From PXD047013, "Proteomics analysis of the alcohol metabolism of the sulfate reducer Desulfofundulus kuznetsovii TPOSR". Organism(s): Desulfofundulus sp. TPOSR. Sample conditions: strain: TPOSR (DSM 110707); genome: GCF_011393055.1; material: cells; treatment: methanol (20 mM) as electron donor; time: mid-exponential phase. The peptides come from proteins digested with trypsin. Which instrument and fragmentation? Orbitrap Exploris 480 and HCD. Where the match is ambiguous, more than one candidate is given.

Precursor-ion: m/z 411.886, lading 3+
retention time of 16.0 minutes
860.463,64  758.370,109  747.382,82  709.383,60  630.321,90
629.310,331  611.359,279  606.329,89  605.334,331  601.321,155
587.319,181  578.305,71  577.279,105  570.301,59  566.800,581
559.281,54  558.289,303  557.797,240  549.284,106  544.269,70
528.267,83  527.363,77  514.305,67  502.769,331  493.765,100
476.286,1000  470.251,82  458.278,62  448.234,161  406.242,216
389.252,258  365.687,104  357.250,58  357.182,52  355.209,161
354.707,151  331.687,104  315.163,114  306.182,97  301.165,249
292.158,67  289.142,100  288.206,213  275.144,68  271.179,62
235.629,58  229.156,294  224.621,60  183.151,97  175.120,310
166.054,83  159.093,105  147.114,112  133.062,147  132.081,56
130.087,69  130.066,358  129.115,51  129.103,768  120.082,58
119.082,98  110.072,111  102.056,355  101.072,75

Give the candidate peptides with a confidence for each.
TQRGWESTLR
Confidence in the match: 99%
Alternative assignments: none close

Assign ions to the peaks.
{"175.120": "y1", "288.206": "y2", "389.252": "y3", "476.286": "y4", "605.334": "y5", "502.769": "y8^2", "566.800": "y9^2", "629.310": "b5", "315.163": "b5^2", "758.370": "b6", "271.179": "y2-NH3", "458.278": "y4-H2O", "587.319": "y5-H2O", "493.765": "y8-H2O^2", "557.797": "y9-H2O^2", "558.289": "y9-NH3^2", "601.321": "a5", "528.267": "internal QRGW", "101.072": "imm. Q", "102.056": "imm. E", "129.115": "imm. R", "159.093": "imm. W"}

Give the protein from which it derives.
Starch/carbohydrate-binding module (Family 53) (SAMN02745219_01988, A0A1M6HEF0, Desulfofundulus thermosubterraneus), residues 61 to 70.

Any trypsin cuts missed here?
1 missed, following R3.